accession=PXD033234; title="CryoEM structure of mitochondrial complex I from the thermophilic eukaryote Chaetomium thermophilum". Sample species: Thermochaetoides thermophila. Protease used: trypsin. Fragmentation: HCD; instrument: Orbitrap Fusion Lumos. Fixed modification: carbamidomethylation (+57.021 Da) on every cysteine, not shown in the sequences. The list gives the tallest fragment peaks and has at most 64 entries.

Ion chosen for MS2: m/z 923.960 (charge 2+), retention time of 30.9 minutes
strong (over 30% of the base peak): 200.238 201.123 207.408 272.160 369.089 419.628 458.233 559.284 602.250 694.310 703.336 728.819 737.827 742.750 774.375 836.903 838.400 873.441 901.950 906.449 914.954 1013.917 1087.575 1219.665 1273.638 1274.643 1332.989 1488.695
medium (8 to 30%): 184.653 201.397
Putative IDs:
1. SIASSQGETIVAGSTPGER (0.99)
PTMs: none | Elemental formula: C75H127N23O31 | Calculated mass: 1845.9068 Da | Share of listed intensity explained: 45% | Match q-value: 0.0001 | From protein: Calcium-transporting ATPase (CTHT_0042900, G0SAN4) | Location: 110-128 | Measured neutral mass: 1845.905 Da
Fragment ions:
1274.643  y13 isotope
873.441  y9
774.375  y8
1273.638  y13
914.954  parent-H2O 2+
458.233  y4
201.123  b2
703.336  y7
272.160  b3
1087.575  y11
559.284  y5